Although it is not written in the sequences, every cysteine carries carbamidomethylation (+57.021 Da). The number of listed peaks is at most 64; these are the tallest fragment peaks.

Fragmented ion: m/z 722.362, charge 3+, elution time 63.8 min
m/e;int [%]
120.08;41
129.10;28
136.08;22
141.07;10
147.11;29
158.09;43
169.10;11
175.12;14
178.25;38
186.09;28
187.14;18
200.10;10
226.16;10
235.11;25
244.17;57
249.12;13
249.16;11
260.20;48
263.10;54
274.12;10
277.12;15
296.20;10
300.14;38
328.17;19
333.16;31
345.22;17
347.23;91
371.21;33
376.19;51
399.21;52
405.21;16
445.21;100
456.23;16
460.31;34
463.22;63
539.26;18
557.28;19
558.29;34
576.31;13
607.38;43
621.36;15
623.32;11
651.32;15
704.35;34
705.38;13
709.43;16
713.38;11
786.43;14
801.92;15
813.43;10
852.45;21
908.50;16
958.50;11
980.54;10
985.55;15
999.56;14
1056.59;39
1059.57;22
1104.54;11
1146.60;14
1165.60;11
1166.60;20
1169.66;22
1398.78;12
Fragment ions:
m/z 147.11: y1
m/z 244.17: y2
m/z 345.22: y3
m/z 621.36: y5
m/z 999.56: y9
m/z 1056.59: y10
m/z 1169.66: y11
m/z 1398.78: y13
m/z 801.92: y15++
m/z 852.45: y16++
m/z 186.09: b2
m/z 333.16: b3
m/z 129.10: y1-H2O
m/z 226.16: y2-H2O
m/z 158.09: a2
m/z 120.08: imm. F
m/z 136.08: imm. Y
Leading candidate: NAFETGM(+15.99)TQLGGHAIYLTPK
Match confidence: 0.99
Mods: oxidation on M7 | Calculated monoisotopic mass: 2164.0623 Da | Matched intensity: 27% | Cleavages seen: 12 of 19 | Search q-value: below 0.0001 | Observed mass: 2164.064 Da

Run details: The analysed material came from Moorella thermoacetica ATCC 39073. enzyme=trypsin. Instrument = Orbitrap Fusion Lumos; fragmentation = HCD.